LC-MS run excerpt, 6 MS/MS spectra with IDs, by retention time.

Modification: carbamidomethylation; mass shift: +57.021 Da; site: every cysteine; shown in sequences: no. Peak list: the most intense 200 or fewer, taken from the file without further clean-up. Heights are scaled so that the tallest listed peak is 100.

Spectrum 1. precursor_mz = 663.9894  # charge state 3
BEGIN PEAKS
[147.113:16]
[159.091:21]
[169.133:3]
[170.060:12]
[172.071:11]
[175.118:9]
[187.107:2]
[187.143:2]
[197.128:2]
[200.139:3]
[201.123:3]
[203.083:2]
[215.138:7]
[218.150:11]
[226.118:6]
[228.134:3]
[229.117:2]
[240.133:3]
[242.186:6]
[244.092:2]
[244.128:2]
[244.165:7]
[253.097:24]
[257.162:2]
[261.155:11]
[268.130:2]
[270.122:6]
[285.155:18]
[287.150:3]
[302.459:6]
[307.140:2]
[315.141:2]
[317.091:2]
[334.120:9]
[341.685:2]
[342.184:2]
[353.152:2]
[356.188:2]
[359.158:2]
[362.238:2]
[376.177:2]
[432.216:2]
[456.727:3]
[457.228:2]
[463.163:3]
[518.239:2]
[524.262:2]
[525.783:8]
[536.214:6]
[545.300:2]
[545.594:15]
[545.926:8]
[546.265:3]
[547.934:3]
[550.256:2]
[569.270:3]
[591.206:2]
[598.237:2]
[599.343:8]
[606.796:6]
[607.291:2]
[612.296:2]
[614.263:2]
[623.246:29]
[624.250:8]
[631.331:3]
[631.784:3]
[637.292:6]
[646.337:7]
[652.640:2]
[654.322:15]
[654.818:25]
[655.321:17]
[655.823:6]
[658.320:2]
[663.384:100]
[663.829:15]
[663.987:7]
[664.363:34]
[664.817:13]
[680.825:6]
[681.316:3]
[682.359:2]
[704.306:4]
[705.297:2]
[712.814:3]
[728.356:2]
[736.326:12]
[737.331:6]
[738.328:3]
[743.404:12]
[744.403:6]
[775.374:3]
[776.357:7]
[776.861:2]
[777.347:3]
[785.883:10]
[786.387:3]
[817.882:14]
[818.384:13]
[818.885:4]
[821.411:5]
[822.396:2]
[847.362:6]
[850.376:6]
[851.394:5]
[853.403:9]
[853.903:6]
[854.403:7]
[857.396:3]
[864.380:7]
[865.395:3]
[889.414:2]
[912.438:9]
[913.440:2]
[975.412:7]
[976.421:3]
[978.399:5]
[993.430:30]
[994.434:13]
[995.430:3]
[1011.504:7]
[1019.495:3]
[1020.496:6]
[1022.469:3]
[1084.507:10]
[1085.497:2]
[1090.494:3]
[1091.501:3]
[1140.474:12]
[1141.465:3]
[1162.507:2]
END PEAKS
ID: NGLAPLHM(ox)ASQGDHIDAAR
ID confidence: 90%
Not ruled out: n/a
Chemical formula: C82H132N28O28S | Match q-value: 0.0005 | Precursor neutral mass: 1988.946 Da | Order not fixed by the main ion series: N1-G2, P5-L6, H7-D13, D16-A18
Marked peaks: b(2) = 172.071; y(1) = 175.118; a(3) = 257.162; b(3)-NH3 = 268.130; b(3) = 285.155; y(6)^2 = 341.685; y(6)^2 isotope = 342.184; b(4) = 356.188; y(4) = 432.216; y(5) = 545.300; y(16)^3 = 569.270; p-NH3^3 = 658.320; p^3 = 663.987; y(6) = 682.359; y(13)-NH3^2 = 704.306; y(13)^2 = 712.814; y(15)-CH4SO^2 = 785.883; y(15)-CH4SO^2 isotope = 786.387; y(15)^2 = 817.882; y(15)^2 isotope = 818.384; y(15)^2 2nd isotope = 818.885; y(16)^2 = 853.403; y(16)^2 isotope = 853.903; y(16)^2 2nd isotope = 854.403; b(17)-NH3^2 = 864.380
Likely co-fragmented peptide: WM(ox)EQISCDNK (2+, m/z 663.78): y(1) = 147.113; y(2) = 261.155; b(2) = 334.120; b(3) = 463.163; y(4) = 536.214; y(5) = 623.246; y(6) = 736.326; y(8) = 993.430

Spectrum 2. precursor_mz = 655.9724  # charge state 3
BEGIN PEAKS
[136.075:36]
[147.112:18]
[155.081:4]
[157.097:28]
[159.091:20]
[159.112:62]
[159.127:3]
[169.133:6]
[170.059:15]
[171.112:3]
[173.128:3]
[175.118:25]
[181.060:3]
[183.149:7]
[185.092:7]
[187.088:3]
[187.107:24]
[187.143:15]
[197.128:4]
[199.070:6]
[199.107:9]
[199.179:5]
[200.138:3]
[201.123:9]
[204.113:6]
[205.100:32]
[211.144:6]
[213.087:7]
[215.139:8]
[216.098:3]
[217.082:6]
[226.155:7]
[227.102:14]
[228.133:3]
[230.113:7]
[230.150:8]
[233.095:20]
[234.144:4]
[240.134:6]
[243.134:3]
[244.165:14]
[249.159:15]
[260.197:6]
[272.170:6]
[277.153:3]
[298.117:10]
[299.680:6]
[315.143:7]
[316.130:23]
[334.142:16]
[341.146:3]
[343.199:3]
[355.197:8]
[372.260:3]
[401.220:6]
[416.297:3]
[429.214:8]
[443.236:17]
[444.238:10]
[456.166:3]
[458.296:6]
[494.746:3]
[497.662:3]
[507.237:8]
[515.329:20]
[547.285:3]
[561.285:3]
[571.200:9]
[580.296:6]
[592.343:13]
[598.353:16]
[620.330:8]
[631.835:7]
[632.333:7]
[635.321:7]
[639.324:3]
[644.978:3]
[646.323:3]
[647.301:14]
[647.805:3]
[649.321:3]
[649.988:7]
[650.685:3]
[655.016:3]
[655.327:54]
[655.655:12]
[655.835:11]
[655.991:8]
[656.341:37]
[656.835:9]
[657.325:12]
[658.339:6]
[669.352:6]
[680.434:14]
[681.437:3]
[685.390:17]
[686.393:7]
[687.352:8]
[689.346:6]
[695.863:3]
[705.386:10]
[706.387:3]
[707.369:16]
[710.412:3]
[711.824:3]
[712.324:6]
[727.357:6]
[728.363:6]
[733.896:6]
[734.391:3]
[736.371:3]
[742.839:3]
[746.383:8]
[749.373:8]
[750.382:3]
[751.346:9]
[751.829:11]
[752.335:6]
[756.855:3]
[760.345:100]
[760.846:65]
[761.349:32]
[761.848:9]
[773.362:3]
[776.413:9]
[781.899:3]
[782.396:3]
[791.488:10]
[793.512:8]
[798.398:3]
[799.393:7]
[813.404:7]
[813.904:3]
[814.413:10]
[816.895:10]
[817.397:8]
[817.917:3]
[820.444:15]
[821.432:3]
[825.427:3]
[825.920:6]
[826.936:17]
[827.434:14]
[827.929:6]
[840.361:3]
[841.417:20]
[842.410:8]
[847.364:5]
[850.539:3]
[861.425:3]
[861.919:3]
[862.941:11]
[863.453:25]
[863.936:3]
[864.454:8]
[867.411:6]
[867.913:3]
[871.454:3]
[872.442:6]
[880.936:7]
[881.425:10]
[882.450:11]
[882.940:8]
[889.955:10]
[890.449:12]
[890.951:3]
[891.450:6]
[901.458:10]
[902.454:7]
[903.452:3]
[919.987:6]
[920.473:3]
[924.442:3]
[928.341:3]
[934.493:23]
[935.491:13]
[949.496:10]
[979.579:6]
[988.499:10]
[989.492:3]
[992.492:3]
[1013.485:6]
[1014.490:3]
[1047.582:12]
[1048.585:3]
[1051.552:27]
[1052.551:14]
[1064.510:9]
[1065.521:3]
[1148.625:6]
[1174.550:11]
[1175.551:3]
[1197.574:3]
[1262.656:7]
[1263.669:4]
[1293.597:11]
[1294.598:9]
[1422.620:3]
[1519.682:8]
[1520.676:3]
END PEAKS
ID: TMTLPENDDELDSTTKR
ID confidence: 99%
Not ruled out: n/a
Chemical formula: C79H132N22O34S | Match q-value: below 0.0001 | Precursor neutral mass: 1964.895 Da | Order not fixed by the main ion series: T1-M2, N7-D8, S13-K16
Marked peaks: y(1) = 175.118; a(2) = 205.100; b(2) = 233.095; b(3)-H2O = 316.130; b(3) = 334.142; PEN internal = 341.146; b(4)-H2O = 429.214; PENDD internal = 571.200; y(5) = 592.343; y(11)^2 = 647.301; y(11)^2 isotope = 647.805; y(6)-H2O = 689.346; y(6) = 707.369; y(12)^2 = 711.824; y(13)-H2O^2 = 751.346; y(13)-NH3^2 = 751.829; y(13)-NH3^2 isotope = 752.335; y(13)^2 = 760.345; y(13)^2 isotope = 760.846; y(13)^2 2nd isotope = 761.349; y(13)^2 3rd isotope = 761.848; y(14)^2 = 816.895; y(14)^2 isotope = 817.397; y(7) = 820.444; y(15)^2 = 867.411; y(15)^2 isotope = 867.913; y(8) = 949.496; y(9) = 1064.510; y(9) isotope = 1065.521; y(11) = 1293.597; y(11) isotope = 1294.598; y(12) = 1422.620; y(13) = 1519.682; y(13) isotope = 1520.676
Likely co-fragmented peptide: KPLIEVIGESSESPEKPK (3+, m/z 656.36): y(1) = 147.112; b(2) = 226.155; y(2) = 244.165; y(3) = 372.260; y(5) = 598.353; b(6) = 680.434; y(6) = 685.390; b(7) = 793.512; b(8) = 850.539; y(8) = 901.458; b(9) = 979.579; y(9) = 988.499; y(11) = 1174.550

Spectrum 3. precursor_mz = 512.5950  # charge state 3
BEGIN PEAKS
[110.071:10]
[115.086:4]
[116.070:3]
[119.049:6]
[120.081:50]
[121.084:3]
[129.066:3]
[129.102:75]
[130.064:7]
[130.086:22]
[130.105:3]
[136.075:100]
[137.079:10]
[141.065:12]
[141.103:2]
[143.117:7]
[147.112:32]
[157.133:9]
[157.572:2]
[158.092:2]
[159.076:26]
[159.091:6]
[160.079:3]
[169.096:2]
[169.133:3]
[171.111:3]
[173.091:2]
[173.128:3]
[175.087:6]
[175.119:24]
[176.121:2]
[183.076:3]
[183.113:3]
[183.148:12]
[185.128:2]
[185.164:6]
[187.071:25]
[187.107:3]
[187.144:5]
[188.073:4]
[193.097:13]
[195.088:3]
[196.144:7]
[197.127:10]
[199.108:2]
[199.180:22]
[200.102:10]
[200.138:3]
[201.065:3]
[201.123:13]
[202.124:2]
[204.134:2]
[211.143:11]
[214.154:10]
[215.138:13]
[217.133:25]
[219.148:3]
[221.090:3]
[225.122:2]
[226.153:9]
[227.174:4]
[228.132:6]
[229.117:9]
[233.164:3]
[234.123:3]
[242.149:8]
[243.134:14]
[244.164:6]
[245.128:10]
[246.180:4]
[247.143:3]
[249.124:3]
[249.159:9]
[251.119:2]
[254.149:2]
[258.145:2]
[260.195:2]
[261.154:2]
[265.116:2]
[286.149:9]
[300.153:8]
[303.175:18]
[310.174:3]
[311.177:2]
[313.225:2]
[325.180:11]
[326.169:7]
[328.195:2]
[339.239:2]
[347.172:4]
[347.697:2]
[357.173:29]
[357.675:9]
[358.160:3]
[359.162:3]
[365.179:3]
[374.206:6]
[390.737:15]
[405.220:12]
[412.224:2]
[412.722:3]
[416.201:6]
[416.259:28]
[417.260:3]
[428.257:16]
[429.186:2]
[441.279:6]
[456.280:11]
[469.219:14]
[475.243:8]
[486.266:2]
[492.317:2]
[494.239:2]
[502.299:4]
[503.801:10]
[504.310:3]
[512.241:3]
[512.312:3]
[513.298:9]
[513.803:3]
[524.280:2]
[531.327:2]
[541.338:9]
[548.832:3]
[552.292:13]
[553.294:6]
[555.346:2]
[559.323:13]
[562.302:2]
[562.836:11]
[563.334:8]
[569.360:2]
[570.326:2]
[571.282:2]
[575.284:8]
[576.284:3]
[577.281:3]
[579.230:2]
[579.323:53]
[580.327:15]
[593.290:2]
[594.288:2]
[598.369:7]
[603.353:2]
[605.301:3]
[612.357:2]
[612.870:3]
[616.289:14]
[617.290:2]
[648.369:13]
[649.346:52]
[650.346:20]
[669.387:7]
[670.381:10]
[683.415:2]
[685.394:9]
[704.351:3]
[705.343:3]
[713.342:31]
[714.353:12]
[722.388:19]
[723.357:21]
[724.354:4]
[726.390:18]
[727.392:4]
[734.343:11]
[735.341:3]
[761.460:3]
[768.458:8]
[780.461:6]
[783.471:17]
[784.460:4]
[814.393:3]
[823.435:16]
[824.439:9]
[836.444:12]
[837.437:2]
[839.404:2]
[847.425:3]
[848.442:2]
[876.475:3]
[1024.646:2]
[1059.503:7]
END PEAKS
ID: GYKPLYTPFFM(ox)R
ID confidence: 99%
Not ruled out: n/a
Chemical formula: C75H106N16O17S | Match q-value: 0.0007 | Precursor neutral mass: 1534.763 Da | Order not fixed by the main ion series: G1-Y2, K3-L5, F10-M11
Marked peaks: imm(F) = 120.081; imm(F) isotope = 121.084; imm(Y) = 136.075; imm(Y) isotope = 137.079; y(1)-NH3 = 158.092; y(1) = 175.119; y(1) isotope = 176.121; a(2) = 193.097; b(2) = 221.090; KPL internal = 339.239; y(5)^2 = 357.173; y(5)^2 isotope = 357.675; PLY internal = 374.206; b(7)^2 = 412.224; y(3) = 469.219; YKPL internal = 502.299; a(5) = 531.327; y(4)-CH4SO = 552.292; y(4)-CH4SO isotope = 553.294; b(5) = 559.323; y(4) = 616.289; y(4) isotope = 617.290; y(10)-H2O^2 = 649.346; y(5) = 713.342; b(6) = 722.388; y(6) = 814.393; b(7) = 823.435; b(7) isotope = 824.439

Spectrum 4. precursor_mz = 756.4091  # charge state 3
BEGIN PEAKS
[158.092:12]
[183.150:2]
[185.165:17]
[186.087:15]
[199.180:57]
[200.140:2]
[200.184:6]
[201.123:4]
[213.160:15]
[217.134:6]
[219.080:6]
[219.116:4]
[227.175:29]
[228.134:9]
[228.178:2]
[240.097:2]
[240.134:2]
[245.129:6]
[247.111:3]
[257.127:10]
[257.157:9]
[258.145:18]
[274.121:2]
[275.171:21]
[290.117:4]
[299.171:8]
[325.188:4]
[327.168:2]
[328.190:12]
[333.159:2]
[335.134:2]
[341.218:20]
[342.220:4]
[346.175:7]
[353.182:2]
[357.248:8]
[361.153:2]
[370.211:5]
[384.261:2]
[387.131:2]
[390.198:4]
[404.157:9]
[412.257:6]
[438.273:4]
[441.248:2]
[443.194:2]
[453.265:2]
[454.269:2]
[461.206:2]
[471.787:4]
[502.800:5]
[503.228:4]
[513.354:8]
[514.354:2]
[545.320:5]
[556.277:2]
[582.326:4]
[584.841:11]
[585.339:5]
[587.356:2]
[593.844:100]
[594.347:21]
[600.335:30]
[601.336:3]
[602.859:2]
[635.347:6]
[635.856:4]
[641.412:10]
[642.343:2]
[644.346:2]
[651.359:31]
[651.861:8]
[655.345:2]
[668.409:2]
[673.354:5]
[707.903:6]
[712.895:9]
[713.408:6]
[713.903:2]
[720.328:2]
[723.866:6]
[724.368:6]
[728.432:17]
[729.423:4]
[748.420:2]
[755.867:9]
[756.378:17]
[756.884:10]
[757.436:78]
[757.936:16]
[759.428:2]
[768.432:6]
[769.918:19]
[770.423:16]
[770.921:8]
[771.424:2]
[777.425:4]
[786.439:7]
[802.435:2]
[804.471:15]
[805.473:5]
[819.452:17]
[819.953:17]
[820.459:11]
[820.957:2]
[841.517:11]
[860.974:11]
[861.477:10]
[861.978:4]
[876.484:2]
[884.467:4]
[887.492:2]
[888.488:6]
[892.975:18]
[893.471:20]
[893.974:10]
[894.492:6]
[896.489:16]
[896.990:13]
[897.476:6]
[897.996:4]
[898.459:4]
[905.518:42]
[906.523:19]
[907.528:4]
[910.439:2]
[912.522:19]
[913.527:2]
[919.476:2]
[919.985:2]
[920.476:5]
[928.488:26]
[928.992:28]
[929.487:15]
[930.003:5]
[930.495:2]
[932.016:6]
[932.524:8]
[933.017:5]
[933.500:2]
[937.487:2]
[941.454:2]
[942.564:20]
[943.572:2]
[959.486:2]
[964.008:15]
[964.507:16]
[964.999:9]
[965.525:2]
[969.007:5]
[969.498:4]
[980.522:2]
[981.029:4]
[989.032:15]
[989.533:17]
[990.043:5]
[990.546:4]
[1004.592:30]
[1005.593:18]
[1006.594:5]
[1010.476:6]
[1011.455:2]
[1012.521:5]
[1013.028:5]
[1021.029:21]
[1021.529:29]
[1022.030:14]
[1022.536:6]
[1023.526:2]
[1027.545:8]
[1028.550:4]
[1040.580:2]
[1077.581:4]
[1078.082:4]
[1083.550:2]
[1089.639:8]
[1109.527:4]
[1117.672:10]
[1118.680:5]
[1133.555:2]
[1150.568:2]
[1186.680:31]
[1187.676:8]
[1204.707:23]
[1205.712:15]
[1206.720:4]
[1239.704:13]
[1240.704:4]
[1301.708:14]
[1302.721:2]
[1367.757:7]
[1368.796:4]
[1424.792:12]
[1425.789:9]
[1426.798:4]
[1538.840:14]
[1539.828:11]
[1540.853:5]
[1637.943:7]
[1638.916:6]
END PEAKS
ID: LLNAAM(ox)VNGYSIVTYQRPLK
ID confidence: 99%
Not ruled out: n/a
Chemical formula: C102H167N27O29S | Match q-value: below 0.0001 | Precursor neutral mass: 2266.205 Da | Order not fixed by the main ion series: P18-K20
Marked peaks: NA-CO internal = 158.092; IV-CO internal = 185.165; NA internal = 186.087; a(2) = 199.180; LN-CO internal = 200.140; a(2) isotope = 200.184; SI internal = 201.123; IV internal = 213.160; AM(ox) internal = 219.080; M(ox)V-CO internal = 219.116; b(2) = 227.175; LN internal = 228.134; b(2) isotope = 228.178; M(ox)V internal = 247.111; AAM(ox) internal = 290.117; LNA internal = 299.171; NGY internal = 335.134; b(3) = 341.218; b(3) isotope = 342.220; y(3) = 357.248; M(ox)VN internal = 361.153; LNAA internal = 370.211; a(4) = 384.261; NAAM(ox) internal = 404.157; b(4) = 412.257; y(7)^2 = 453.265; y(8)^2 = 502.800; y(4) = 513.354; y(4) isotope = 514.354; y(10)-H2O^2 = 593.844; y(10)-H2O^2 isotope = 594.347; y(10)^2 = 602.859; y(5) = 641.412; y(12)^2 = 712.895; y(13)^2 = 769.918; y(13)^2 isotope = 770.423; y(13)^2 2nd isotope = 770.921; y(13)^2 3rd isotope = 771.424; y(6) = 804.471; y(6) isotope = 805.473; y(14)^2 = 819.452; y(14)^2 isotope = 819.953; y(14)^2 2nd isotope = 820.459; y(14)^2 3rd isotope = 820.957; y(15)-CH4SO^2 = 860.974; y(15)-CH4SO^2 isotope = 861.477; y(15)-CH4SO^2 2nd isotope = 861.978; y(15)-NH3^2 = 884.467; y(7)-NH3 = 888.488; y(15)^2 = 892.975; y(15)^2 isotope = 893.471; y(15)^2 2nd isotope = 893.974; y(16)-CH4SO^2 = 896.489; y(16)-CH4SO^2 isotope = 896.990; y(7) = 905.518; y(7) isotope = 906.523; y(7) 2nd isotope = 907.528; y(16)-H2O^2 = 919.476; y(16)-NH3^2 = 919.985; y(16)^2 = 928.488; y(16)^2 isotope = 928.992; y(16)^2 2nd isotope = 929.487; y(17)^2 = 964.008; y(17)^2 isotope = 964.507; y(18)-CH4SO^2 = 989.032; y(18)-CH4SO^2 isotope = 989.533; y(18)-CH4SO^2 2nd isotope = 990.043; y(18)-CH4SO^2 3rd isotope = 990.546; y(8) = 1004.592; y(8) isotope = 1005.593; y(8) 2nd isotope = 1006.594; y(18)-NH3^2 = 1012.521; y(18)-NH3^2 isotope = 1013.028; y(18)^2 = 1021.029; y(18)^2 isotope = 1021.529; y(18)^2 2nd isotope = 1022.030; y(18)^2 3rd isotope = 1022.536; y(19)^2 = 1077.581; y(19)^2 isotope = 1078.082; y(9) = 1117.672; y(9) isotope = 1118.680; b(11) = 1150.568; y(10)-H2O = 1186.680; y(10)-H2O isotope = 1187.676; y(10) = 1204.707; y(10) isotope = 1205.712; y(10) 2nd isotope = 1206.720; y(11) = 1367.757; y(12) = 1424.792; y(12) isotope = 1425.789; y(12) 2nd isotope = 1426.798; y(13) = 1538.840

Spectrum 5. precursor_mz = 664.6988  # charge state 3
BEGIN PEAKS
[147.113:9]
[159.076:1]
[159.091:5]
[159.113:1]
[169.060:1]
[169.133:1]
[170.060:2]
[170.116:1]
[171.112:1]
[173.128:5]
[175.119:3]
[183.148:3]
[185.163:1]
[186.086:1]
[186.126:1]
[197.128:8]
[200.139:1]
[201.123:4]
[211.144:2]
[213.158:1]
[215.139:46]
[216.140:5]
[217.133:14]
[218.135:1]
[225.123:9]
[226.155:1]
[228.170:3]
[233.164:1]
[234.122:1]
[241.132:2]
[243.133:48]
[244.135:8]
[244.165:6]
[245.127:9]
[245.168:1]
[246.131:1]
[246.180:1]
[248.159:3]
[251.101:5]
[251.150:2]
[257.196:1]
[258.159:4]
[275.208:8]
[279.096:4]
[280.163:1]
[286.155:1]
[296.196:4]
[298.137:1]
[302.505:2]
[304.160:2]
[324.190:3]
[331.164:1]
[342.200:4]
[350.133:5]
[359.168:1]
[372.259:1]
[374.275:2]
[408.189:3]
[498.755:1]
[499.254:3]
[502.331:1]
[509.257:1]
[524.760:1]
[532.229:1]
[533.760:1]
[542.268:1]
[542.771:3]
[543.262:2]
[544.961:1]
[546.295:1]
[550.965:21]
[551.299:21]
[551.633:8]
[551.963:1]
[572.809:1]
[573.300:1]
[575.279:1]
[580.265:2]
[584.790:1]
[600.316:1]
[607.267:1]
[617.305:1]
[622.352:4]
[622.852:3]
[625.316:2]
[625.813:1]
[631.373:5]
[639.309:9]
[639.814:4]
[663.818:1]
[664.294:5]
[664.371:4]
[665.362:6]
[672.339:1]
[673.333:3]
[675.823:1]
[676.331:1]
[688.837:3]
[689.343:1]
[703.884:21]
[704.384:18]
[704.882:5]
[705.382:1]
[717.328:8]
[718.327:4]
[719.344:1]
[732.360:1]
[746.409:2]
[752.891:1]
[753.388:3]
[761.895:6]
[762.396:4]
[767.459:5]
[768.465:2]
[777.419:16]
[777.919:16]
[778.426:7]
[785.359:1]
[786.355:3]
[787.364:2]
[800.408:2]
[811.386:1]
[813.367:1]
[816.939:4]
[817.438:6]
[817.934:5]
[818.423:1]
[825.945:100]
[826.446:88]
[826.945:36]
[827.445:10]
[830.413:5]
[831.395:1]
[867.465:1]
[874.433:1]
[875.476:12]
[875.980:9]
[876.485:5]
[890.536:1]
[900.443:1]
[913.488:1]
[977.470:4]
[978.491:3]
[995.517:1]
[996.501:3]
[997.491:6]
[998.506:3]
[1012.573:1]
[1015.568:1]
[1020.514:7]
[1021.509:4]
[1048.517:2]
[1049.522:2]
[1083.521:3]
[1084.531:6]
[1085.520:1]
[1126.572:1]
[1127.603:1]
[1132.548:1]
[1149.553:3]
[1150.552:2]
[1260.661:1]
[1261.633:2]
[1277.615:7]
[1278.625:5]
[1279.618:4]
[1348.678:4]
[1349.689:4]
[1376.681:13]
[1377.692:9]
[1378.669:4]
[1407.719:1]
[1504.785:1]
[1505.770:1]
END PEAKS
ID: ELVPFYVERLDEQVKK
ID confidence: 99%
Not ruled out: n/a
Chemical formula: C92H146N22O27 | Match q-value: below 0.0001 | Precursor neutral mass: 1991.075 Da | Order not fixed by the main ion series: E1-L2, V7-L10
Marked peaks: y(1) = 147.113; VP-CO internal = 169.133; LV-CO internal = 185.163; VP internal = 197.128; LV internal = 213.158; a(2) = 215.139; a(2) isotope = 216.140; PF-CO internal = 217.133; PF-CO internal isotope = 218.135; b(2)-H2O = 225.123; VK internal = 228.170; b(2) = 243.133; b(2) isotope = 244.135; PF internal = 245.127; PF internal isotope = 246.131; y(2)-H2O = 257.196; y(2) = 275.208; b(3)-H2O = 324.190; b(3) = 342.200; y(3) = 374.275; PFY internal = 408.189; y(4) = 502.331; y(13)^3 = 550.965; y(13)^3 isotope = 551.299; y(13)^3 2nd isotope = 551.633; y(13)^3 3rd isotope = 551.963; y(10)^2 = 622.352; y(10)^2 isotope = 622.852; y(5) = 631.373; y(11)^2 = 703.884; y(11)^2 isotope = 704.384; y(11)^2 2nd isotope = 704.882; y(11)^2 3rd isotope = 705.382; y(6) = 746.409; y(12)^2 = 777.419; y(12)^2 isotope = 777.919; y(12)^2 2nd isotope = 778.426; y(13)-H2O^2 = 816.939; y(13)-NH3^2 = 817.438; y(13)-NH3^2 isotope = 817.934; y(13)^2 = 825.945; y(13)^2 isotope = 826.446; y(13)^2 2nd isotope = 826.945; y(13)^2 3rd isotope = 827.445; y(14)^2 = 875.476; y(14)^2 isotope = 875.980; y(14)^2 2nd isotope = 876.485; y(9)-NH3 = 1127.603

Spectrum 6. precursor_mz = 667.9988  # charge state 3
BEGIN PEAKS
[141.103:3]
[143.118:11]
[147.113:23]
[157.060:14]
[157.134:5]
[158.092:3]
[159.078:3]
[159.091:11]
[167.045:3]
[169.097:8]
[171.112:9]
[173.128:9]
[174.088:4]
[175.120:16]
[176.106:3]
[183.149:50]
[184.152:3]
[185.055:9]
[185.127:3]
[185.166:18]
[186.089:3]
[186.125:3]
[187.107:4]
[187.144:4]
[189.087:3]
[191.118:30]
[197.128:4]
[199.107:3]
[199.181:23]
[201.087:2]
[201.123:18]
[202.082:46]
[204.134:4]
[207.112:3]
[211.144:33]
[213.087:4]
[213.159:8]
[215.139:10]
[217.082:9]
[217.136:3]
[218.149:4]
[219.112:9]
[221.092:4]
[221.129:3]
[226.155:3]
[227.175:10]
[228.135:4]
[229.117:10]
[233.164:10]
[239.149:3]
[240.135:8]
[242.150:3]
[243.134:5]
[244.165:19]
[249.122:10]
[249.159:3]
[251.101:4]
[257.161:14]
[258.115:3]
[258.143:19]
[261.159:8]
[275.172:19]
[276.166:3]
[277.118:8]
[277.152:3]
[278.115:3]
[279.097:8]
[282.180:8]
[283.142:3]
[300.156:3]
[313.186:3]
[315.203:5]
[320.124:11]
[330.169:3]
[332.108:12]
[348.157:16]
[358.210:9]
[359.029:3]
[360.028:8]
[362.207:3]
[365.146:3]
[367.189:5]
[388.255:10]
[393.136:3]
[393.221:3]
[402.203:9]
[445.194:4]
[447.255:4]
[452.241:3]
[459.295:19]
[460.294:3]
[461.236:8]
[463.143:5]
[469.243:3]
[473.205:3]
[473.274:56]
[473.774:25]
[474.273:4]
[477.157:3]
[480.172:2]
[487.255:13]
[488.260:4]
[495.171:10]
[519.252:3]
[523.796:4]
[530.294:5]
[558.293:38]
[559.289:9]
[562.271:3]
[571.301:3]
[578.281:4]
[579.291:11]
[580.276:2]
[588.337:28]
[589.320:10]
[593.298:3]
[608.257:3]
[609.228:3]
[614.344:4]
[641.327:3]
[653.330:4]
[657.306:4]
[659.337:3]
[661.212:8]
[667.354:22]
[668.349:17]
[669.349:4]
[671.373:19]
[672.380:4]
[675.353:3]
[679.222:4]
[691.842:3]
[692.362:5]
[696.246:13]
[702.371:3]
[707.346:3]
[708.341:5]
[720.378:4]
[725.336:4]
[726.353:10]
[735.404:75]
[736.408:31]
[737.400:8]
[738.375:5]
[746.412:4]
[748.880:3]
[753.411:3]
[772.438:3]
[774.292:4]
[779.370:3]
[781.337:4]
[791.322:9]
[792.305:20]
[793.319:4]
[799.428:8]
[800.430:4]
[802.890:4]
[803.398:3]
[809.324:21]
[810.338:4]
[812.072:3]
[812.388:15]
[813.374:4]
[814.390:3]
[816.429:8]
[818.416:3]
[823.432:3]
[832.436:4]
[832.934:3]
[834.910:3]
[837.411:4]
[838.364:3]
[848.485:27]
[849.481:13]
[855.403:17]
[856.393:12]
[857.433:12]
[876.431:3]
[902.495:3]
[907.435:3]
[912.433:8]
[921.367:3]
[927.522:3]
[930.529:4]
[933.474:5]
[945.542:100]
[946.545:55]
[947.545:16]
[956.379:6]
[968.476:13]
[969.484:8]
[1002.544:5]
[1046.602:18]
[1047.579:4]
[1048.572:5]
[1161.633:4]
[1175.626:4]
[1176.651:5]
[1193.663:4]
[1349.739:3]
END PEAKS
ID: SNYDTDLFTPLFEAIQK
ID confidence: 99%
Not ruled out: n/a
Chemical formula: C92H136N20O30 | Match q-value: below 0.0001 | Precursor neutral mass: 2000.975 Da | Order not fixed by the main ion series: S1-N2, T5-D6
Marked peaks: y(1) = 147.113; a(2) = 174.088; b(2)-NH3 = 185.055; b(2) = 202.082; y(2)-H2O = 257.161; y(2)-NH3 = 258.143; y(2) = 275.172; AIQ internal = 313.186; TDL internal = 330.169; DTD internal = 332.108; FEA internal = 348.157; PLF internal = 358.210; LFT internal = 362.207; b(3) = 365.146; y(3) = 388.255; DTDL internal = 445.194; y(4) = 459.295; LFEA internal = 461.236; b(4)-NH3 = 463.143; y(8)^2 = 473.274; y(8)^2 isotope = 473.774; y(8)^2 2nd isotope = 474.273; b(4) = 480.172; PLFE internal = 487.255; PLFE internal isotope = 488.260; YDTD internal = 495.171; y(9)^2 = 523.796; PLFEA internal = 558.293; y(5)-NH3 = 571.301; y(5) = 588.337; PLFEAI internal = 671.373; PLFEAI internal isotope = 672.380; b(6)-NH3 = 679.222; b(6) = 696.246; y(6) = 735.404; y(6) isotope = 736.408; a(7) = 781.337; b(7)-H2O = 791.322; b(7)-NH3 = 792.305; b(7) = 809.324; y(7) = 848.485; y(8)-H2O = 927.522; y(8) = 945.542; y(8) isotope = 946.545; y(8) 2nd isotope = 947.545; y(9) = 1046.602; y(10) = 1193.663

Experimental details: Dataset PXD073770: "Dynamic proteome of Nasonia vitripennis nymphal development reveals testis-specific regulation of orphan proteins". Sample source (organism): Nasonia vitripennis. Enzyme used for proteolysis: trypsin. Spectrometer: Q Exactive HF.